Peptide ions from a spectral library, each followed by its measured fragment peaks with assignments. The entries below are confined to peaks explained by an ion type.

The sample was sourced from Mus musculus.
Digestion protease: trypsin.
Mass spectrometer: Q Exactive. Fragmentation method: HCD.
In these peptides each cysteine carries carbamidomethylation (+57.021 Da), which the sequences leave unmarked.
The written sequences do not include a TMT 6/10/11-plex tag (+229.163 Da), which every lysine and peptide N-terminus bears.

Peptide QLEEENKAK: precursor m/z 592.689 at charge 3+
- 230.170 [1000] [intact tag]
- 330.234 [166] [a1]
- 358.229 [337] [b1]
- 376.276 [223] [y1]
- 402.791 [20] [y3(2+)]
- 443.318 [38] [a2]
- 447.314 [187] [y2]
- 451.299 [18] [y4-NH3(2+)]
- 459.811 [133] [y4(2+)]
- 471.313 [109] [b2]
- 524.333 [104] [y5(2+)]
- 572.361 [14] [a3]
- 586.684 [15] [prec-H2O(3+)]
- 587.012 [44] [prec-NH3(3+)]
- 587.348 [61] [prec-NH3(3+) 13C]
- 588.856 [88] [y6(2+)]
- 600.355 [155] [b3]
- 644.369 [13] [y7-H2O(2+)]
- 653.373 [78] [y7(2+)]
- 665.376 [63] [b7(2+)]
- 700.894 [16] [b8(2+)]
- 701.401 [60] [y8-NH3(2+)]
- 709.914 [152] [y8(2+)]
- 729.399 [58] [b4]
- 830.447 [16] [a5]
- 858.440 [68] [b5]
- 972.489 [37] [b6]
- 973.484 [40] [b6 13C]
- 1047.656 [20] [y5]
Posterior probability: 99%

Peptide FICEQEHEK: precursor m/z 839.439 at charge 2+
- 110.072 [86] [Imm-H]
- 230.170 [1000] [intact tag]
- 258.109 [14] [internal EQ]
- 267.110 [40] [internal EH]
- 349.244 [272] [a1]
- 376.276 [364] [y1]
- 377.239 [474] [b1]
- 462.328 [84] [a2]
- 487.307 [47] [y2-H2O]
- 490.323 [167] [b2]
- 505.319 [226] [y2]
- 594.780 [15] [y7(2+)]
- 622.358 [24] [a3]
- 642.378 [253] [y3]
- 650.354 [79] [b3]
- 651.809 [13] [b8(2+)]
- 751.401 [57] [a4]
- 771.420 [48] [y4]
- 779.396 [74] [b4]
- 830.928 [46] [prec-NH3(2+)]
- 879.462 [50] [a5]
- 882.453 [59] [y5-NH3]
- 899.478 [21] [y5]
- 907.448 [117] [b5]
- 1008.506 [24] [a6]
- 1010.509 [43] [y6-H2O]
- 1036.495 [156] [b6]
- 1173.556 [46] [b7]
- 1174.554 [50] [b7 13C]
- 1188.554 [55] [y7]
- 1301.635 [24] [y8]
Posterior probability: 99%

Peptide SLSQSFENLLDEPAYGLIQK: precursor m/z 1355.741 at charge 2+
- 120.081 [178] [Imm-F]
- 227.103 [53] [internal EP]
- 230.171 [1000] [intact tag]
- 289.207 [52] [a1]
- 317.202 [304] [b1]
- 376.276 [479] [y1]
- 389.182 [41] [internal PAYG]
- 402.291 [61] [a2]
- 430.287 [193] [b2]
- 486.321 [41] [y2-H2O]
- 487.308 [150] [y2-NH3]
- 489.322 [43] [a3]
- 504.336 [300] [y2]
- 517.318 [138] [b3]
- 617.420 [198] [y3]
- 627.364 [51] [b4-H2O]
- 645.379 [215] [b4]
- 714.397 [43] [b5-H2O]
- 732.408 [215] [b5]
- 787.521 [140] [y5]
- 1118.678 [162] [y8]
- 1122.565 [76] [b8]
- 1348.722 [49] [b10]
- 1463.751 [53] [b11]
Posterior probability: 99%

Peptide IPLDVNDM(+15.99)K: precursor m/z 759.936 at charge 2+
- 230.170 [1000] [intact tag]
- 315.260 [321] [a1]
- 326.171 [63] [internal PLD]
- 343.255 [316] [b1]
- 376.276 [92] [y1]
- 425.241 [14] [internal PLDV]
- 440.307 [13] [b2]
- 459.313 [254] [y2-CH4SO]
- 523.311 [25] [y2]
- 553.392 [11] [b3]
- 574.341 [38] [y3-CH4SO]
- 654.311 [25] [internal PLDVND]
- 668.419 [69] [b4]
- 688.384 [48] [y4-CH4SO]
- 727.935 [43] [prec-CH4SO(2+)]
- 728.437 [47] [prec-CH4SO(2+) 13C]
- 787.453 [64] [y5-CH4SO]
- 902.480 [28] [y6-CH4SO]
- 996.558 [19] [b7]
- 1112.617 [138] [y8-CH4SO]
- 1176.614 [20] [y8]
Posterior probability: 99%

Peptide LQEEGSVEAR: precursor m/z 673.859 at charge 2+
- 102.055 [91] [Imm-E]
- 112.087 [99] [Imm-R-NH3]
- 157.109 [40] [y1-H2O]
- 158.093 [251] [y1-NH3]
- 175.119 [539] [y1]
- 187.108 [39] [internal SV]
- 229.118 [36] [internal VE]
- 229.130 [132] [y2-NH3]
- 230.170 [1000] [intact tag]
- 246.156 [921] [y2]
- 258.108 [24] [internal QE]
- 315.259 [184] [a1]
- 343.254 [260] [b1]
- 358.173 [23] [y3-NH3]
- 443.319 [30] [a2]
- 471.313 [218] [b2]
- 474.268 [25] [y4]
- 561.299 [25] [y5]
- 572.362 [64] [a3]
- 600.355 [176] [b3]
- 618.320 [226] [y6]
- 664.854 [37] [prec-H2O(2+)]
- 701.406 [46] [a4]
- 729.402 [110] [b4]
- 747.363 [96] [y7]
- 786.419 [96] [b5]
- 845.458 [75] [a6]
- 855.441 [120] [b6-H2O]
- 858.398 [24] [y8-H2O]
- 873.452 [249] [b6]
- 876.408 [65] [y8]
- 944.525 [42] [a7]
- 954.511 [49] [b7-H2O]
- 972.524 [75] [b7]
- 986.453 [49] [y9-H2O]
- 987.447 [63] [y9-NH3]
- 1004.466 [83] [y9]
- 1073.568 [24] [a8]
- 1101.564 [134] [b8]
Posterior probability: 99%

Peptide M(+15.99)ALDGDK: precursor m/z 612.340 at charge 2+
- 230.170 [794] [intact tag]
- 376.276 [480] [y1]
- 377.207 [29] [b1]
- 384.245 [114] [b2-CH4SO]
- 473.293 [11] [y2-H2O]
- 491.303 [12] [y2]
- 497.330 [75] [b3-CH4SO]
- 548.325 [319] [y3]
- 580.340 [1000] [prec-CH4SO(2+)]
- 663.352 [82] [y4]
- 669.378 [24] [b5-CH4SO]
- 776.438 [47] [y5]
- 784.405 [122] [b6-CH4SO]
- 847.476 [69] [y6]
Posterior probability: 98%